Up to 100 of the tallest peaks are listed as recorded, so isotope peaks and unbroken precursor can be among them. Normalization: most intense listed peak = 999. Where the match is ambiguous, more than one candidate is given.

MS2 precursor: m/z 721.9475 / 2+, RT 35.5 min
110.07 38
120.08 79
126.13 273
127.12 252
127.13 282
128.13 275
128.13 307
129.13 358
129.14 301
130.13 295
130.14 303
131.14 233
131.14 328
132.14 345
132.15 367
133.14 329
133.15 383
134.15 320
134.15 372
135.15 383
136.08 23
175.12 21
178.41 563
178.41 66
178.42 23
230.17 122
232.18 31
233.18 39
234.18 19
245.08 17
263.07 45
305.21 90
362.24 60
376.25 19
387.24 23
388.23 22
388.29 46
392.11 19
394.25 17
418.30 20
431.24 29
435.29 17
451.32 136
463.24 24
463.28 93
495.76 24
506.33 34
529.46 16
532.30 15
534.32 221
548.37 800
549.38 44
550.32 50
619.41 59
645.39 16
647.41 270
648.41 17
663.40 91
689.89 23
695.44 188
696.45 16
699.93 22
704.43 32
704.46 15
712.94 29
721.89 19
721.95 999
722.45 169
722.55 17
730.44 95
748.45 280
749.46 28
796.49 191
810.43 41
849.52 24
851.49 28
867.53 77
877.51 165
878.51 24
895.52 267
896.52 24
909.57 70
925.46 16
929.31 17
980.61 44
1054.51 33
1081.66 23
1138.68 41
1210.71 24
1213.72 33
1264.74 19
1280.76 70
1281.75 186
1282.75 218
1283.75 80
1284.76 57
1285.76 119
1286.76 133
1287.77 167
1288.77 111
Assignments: 451.32 = y1 | 548.37 = y2 | 695.44 = y3 | 796.49 = y4 | 909.57 = y5 | 980.61 = y6 | 1081.66 = y7 | 362.24 = b1 | 463.28 = b2 | 534.32 = b3 | 647.41 = b4 | 748.45 = b5 | 895.52 = b6 | 730.44 = b5-H2O | 877.51 = b6-H2O | 435.29 = a2 | 506.33 = a3 | 619.41 = a4 | 867.53 = a6 | 712.94 = precursor-H2O^2 | 721.95 = precursor^2 | 120.08 = immonium F | 305.21 = cleaved tag | 126.13 = tag reporter | 127.12 = tag reporter | 127.13 = tag reporter | 128.13 = tag reporter | 128.13 = tag reporter | 129.13 = tag reporter | 129.14 = tag reporter | 130.13 = tag reporter | 130.14 = tag reporter | 131.14 = tag reporter | 131.14 = tag reporter | 132.14 = tag reporter | 132.15 = tag reporter | 133.14 = tag reporter | 133.15 = tag reporter | 134.15 = tag reporter | 134.15 = tag reporter | 135.15 = tag reporter | 549.38 = y2+i | 648.41 = b4+i | 696.45 = y3+i | 722.45 = precursor^2+i | 749.46 = b5+i | 878.51 = b6-H2O+i | 896.52 = b6+i
Call: (+304.21)-GTAITFPK(+304.21), probability 99%
Mods: a TMTpro tag on the N-terminus and a TMTpro tag on K8
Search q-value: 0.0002
From protein: tRNA (adenine(58)-N(1))-methyltransferase, mitochondrial (TRMT61B, Q9BVS5)
Protein positions: 226-233
Order not fixed by the main ion series: none

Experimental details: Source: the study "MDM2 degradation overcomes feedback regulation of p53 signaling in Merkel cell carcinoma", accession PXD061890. The sample was prepared from Homo sapiens. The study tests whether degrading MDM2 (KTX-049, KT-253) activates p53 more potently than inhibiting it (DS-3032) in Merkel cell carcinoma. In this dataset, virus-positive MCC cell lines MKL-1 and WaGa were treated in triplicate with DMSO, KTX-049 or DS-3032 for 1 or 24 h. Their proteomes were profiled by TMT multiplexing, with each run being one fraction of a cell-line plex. Digestion enzyme: trypsin. Fragmentation: HCD; instrument: Orbitrap Fusion Lumos.